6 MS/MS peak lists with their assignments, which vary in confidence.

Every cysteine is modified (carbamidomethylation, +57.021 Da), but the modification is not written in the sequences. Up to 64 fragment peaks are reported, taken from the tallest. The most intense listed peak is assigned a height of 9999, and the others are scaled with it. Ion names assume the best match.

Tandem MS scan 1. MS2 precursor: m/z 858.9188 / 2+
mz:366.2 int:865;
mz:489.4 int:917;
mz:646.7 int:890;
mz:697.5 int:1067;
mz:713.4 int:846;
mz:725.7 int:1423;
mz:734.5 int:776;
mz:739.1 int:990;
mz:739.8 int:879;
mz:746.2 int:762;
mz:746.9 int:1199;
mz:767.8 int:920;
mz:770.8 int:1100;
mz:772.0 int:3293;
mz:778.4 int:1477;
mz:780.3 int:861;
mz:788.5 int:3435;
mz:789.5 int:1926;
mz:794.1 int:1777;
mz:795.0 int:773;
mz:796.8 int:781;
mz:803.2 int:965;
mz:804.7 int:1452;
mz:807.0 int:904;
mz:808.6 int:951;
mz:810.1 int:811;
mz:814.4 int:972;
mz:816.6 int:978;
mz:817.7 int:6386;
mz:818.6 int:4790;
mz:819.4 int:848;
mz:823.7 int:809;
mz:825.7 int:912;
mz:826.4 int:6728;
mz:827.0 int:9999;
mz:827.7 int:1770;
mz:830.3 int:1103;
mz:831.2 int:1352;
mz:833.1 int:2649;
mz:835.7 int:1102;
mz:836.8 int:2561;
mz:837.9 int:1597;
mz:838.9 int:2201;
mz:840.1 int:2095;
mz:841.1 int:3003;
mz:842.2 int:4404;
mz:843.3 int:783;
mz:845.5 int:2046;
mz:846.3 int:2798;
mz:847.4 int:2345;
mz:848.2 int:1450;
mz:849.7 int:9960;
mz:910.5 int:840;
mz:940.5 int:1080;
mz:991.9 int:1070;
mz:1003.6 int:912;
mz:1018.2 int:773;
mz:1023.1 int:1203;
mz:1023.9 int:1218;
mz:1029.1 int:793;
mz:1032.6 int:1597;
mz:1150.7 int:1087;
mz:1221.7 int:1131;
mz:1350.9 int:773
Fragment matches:
| m/z | ion |
|---|---|
| 489.4 | y5 |
| 788.5 | y8 |
| 1003.6 | y10 |
| 1150.7 | y11 |
| 1221.7 | y12 |
| 1350.9 | y13 |
| 725.7 | y14^2+ |
| 794.1 | y15^2+ |
| 366.2 | b3 |
| 910.5 | b8-18 |
| 713.4 | b6 or b13^2+ |
| 849.7 | precursor-18^2+ |
| 789.5 | y8 isotope |
Sequences that fit:
- EHVEAM[Oxidation]SKPSDVVGSK as its M+1 isotope | firm

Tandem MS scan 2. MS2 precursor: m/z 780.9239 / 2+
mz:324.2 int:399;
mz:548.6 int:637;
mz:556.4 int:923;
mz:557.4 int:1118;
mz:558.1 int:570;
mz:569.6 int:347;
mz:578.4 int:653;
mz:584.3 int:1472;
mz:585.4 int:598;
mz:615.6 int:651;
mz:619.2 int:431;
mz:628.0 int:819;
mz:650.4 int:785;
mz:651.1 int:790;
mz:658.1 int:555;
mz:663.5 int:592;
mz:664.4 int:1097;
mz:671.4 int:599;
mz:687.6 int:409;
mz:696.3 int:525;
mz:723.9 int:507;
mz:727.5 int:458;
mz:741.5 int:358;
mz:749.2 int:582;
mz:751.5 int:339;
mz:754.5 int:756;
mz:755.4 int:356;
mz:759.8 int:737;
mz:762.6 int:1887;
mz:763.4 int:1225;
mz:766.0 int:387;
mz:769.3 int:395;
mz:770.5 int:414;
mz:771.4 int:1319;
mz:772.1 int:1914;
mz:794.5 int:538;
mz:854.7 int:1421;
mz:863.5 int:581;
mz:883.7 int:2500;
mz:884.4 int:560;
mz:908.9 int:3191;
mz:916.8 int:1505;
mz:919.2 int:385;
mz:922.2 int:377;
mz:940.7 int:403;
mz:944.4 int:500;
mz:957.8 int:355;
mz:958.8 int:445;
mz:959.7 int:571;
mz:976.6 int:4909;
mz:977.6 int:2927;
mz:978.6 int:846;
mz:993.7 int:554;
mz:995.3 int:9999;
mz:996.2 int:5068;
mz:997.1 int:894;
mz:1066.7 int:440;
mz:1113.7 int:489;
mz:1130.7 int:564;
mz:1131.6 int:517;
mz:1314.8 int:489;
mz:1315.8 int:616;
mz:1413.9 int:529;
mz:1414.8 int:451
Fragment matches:
| m/z | ion |
|---|---|
| 751.5 | y7 |
| 976.6 | y9 |
| 557.4 | y10^2+ |
| 650.4 | y11^2+ |
| 723.9 | y12^2+ |
| 584.3 | b4 |
| 1130.7 | b9 |
| 1314.8 | b11 |
| 1413.9 | b12 |
| 959.7 | y9-17 |
| 663.5 | b5-18 |
| 664.4 | b5-17 |
| 556.4 | a4 |
| 771.4 | precursor-18^2+ |
| 585.4 | b4 isotope |
| 977.6 | y9 isotope |
| 1414.8 | b12 isotope |
Sequences that fit:
- LFWHPQGTYLAVK as its M+1 isotope | firm

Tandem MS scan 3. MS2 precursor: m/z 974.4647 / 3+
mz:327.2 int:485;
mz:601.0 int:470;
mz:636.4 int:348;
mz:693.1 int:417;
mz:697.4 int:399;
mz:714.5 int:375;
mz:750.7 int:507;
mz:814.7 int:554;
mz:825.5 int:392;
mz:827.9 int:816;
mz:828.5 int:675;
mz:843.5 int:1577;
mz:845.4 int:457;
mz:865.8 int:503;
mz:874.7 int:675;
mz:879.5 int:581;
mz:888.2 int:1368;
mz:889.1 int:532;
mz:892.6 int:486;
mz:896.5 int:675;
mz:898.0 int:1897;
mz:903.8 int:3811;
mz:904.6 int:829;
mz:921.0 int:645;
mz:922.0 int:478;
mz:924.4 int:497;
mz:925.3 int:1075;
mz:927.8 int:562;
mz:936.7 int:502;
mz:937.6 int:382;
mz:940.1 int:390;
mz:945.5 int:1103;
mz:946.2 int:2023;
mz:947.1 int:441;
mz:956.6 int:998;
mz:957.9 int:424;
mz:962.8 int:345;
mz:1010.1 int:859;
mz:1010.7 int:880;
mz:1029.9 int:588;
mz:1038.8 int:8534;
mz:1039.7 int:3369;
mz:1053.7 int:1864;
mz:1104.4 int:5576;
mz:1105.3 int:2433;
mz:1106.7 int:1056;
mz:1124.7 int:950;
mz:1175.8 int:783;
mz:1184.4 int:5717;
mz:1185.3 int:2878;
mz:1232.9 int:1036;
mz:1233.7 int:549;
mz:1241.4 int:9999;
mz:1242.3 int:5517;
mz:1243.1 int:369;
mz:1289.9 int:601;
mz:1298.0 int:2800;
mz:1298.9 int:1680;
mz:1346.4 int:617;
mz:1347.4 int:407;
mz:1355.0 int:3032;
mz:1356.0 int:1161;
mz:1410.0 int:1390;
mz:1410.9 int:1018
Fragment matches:
| m/z | ion |
|---|---|
| 601.0 | y10^2+ |
| 636.4 | y11^2+ |
| 750.7 | y13^2+ |
| 814.7 | y14^2+ |
| 888.2 | y15^2+ |
| 945.5 | y16^2+ |
| 1010.1 | y17^2+ |
| 1038.8 | y18^2+ |
| 1104.4 | y19^2+ |
| 1184.4 | y20^2+ |
| 1241.4 | y21^2+ |
| 827.9 | y21^3+ |
| 1298.0 | y22^2+ |
| 1355.0 | y23^2+ |
| 903.8 | y23^3+ |
| 327.2 | b3 |
| 714.5 | b6 |
| 845.4 | b7 |
| 825.5 | b14^2+ |
| 1289.9 | b22^2+ |
| 697.4 | b6-17 |
Sequences that fit:
- LVNLNCMGEDFQDLALCELRGEAPR as its M+1 isotope | good
- LVNLNCMGEDFQ[Deamidated]DLALCELRGEAPR | speculative

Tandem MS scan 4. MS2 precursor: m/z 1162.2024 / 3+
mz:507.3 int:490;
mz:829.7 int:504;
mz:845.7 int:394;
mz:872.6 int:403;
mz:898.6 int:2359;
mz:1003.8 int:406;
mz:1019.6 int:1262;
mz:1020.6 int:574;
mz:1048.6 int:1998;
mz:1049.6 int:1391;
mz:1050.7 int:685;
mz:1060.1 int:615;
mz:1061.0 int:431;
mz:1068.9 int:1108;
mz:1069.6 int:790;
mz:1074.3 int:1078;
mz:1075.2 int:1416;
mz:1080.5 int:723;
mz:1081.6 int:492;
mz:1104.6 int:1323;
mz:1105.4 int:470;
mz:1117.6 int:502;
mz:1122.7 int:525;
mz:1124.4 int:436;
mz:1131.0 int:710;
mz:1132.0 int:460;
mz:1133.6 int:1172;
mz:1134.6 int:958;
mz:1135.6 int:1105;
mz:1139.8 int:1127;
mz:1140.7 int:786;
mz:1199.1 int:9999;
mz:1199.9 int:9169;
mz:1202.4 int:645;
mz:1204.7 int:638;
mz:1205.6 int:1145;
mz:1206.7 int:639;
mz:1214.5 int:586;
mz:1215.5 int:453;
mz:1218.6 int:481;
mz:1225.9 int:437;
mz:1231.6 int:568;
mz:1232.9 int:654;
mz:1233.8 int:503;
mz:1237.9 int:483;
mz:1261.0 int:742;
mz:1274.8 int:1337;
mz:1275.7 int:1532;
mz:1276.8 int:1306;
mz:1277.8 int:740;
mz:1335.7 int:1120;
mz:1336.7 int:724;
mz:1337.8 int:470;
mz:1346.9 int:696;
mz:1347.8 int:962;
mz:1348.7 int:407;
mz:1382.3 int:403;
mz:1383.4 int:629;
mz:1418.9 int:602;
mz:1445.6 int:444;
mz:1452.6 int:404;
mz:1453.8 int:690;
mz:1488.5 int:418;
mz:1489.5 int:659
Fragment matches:
| m/z | ion |
|---|---|
| 507.3 | y5 |
| 1133.6 | y14 |
| 1204.7 | y15 |
| 1275.7 | y16 |
| 1074.3 | y24^2+ |
| 1068.9 | b22^2+ |
| 1104.6 | b23^2+ |
| 1139.8 | b24^2+ |
| 1232.9 | b26^2+ |
| 1382.3 | b31^2+ |
| 1019.6 | y13 or b21^2+ |
| 1134.6 | y14 isotope |
| 1276.8 | y16 isotope |
Sequences that fit:
- LAN[Deamidated]GHATGTADASPAPMDTEQVAAANGGGGAAAASTSGR as its M+2 isotope | fair
- LANGHATGTADASPAPMDTEQ[Deamidated]VAAANGGGGAAAASTSGR as its M+2 isotope | speculative
- LANGHATGTADASPAPMDTEQVAAAN[Deamidated]GGGGAAAASTSGR as its M+2 isotope | speculative

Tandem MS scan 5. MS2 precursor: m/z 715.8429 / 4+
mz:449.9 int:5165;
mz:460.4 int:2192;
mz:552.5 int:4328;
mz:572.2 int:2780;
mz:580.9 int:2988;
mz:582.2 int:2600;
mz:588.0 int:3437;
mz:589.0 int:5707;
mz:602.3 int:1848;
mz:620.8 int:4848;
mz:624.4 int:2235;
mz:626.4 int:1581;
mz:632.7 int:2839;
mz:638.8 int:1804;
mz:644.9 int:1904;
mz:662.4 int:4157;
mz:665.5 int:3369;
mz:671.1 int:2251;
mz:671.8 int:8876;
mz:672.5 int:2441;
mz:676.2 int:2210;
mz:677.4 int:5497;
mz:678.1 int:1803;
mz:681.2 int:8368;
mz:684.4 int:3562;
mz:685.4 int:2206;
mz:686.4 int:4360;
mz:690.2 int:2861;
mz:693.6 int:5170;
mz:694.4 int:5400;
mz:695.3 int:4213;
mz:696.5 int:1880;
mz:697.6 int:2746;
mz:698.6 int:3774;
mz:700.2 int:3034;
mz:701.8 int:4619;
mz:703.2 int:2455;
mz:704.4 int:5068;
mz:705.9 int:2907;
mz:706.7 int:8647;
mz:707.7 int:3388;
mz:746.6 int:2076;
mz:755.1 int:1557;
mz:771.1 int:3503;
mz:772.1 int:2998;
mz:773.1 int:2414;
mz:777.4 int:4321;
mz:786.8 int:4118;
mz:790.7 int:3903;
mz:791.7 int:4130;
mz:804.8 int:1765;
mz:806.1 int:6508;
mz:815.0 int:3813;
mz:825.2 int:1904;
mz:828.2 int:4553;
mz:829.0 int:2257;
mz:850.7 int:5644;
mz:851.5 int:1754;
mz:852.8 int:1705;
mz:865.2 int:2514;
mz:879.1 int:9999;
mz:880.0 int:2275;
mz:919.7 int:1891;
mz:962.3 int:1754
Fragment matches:
| m/z | ion |
|---|---|
| 460.4 | y11^2+ |
| 644.9 | y16^2+ |
| 815.0 | b15^2+ |
| 850.7 | b16^2+ |
| 879.1 | b17^2+ |
Sequences that fit:
- HGRPDQTRPQPDGEGAGPSGSGSGKGQGGK as its M+1 isotope | fair

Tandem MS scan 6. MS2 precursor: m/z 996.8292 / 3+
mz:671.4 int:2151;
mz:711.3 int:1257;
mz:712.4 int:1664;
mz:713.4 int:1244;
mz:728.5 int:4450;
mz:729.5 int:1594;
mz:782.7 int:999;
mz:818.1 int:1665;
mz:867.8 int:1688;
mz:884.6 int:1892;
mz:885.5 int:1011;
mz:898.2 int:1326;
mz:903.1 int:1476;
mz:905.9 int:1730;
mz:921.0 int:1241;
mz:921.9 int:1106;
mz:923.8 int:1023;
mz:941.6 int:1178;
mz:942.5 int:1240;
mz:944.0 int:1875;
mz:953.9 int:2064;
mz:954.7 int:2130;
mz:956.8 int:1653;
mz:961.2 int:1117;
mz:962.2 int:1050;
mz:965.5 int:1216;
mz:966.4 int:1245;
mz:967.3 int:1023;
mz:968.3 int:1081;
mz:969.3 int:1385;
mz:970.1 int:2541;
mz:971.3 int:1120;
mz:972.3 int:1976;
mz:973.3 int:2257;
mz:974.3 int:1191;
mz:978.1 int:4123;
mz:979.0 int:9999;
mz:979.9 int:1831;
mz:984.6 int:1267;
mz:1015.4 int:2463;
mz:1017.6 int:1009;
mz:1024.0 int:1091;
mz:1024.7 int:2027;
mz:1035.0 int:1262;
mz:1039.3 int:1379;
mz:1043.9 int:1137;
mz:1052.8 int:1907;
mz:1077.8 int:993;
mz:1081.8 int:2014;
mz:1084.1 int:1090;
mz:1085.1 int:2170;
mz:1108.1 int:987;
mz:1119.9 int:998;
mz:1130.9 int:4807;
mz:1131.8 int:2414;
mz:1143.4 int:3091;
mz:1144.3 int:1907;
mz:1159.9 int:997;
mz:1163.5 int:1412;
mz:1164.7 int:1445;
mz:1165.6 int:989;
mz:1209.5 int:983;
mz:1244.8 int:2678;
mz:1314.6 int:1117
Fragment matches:
| m/z | ion |
|---|---|
| 671.4 | y6 |
| 728.5 | y7 |
| 884.6 | y9 |
| 941.6 | y10 |
| 782.7 | b14^2+ |
| 818.1 | b15^2+ |
| 903.1 | b17^2+ |
| 1130.9 | b22^2+ |
| 729.5 | y7 isotope |
| 885.5 | y9 isotope |
Sequences that fit:
- LPSEDDPLASFEYVAVAEIGGVGPAAAWR as its M+1 isotope | good

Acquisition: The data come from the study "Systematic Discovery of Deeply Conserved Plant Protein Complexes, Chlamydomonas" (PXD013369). The sample under study is from Chlamydomonas reinhardtii. Co-fractionation mass spectrometry (CF-MS) of Chlamydomonas reinhardtii native protein extracts, used to find conserved plant protein complexes. Whole-organism extract of strain UTEX 90 was separated by size exclusion and by ion exchange chromatography. An attempted nuclear extract of the cell-wall-less strain UTEX 2337 was separated by size exclusion. Each fraction was analysed by LC-MS/MS. Peptides were generated by digestion with trypsin. Expect fragment mass errors of up to 0.5 m/z.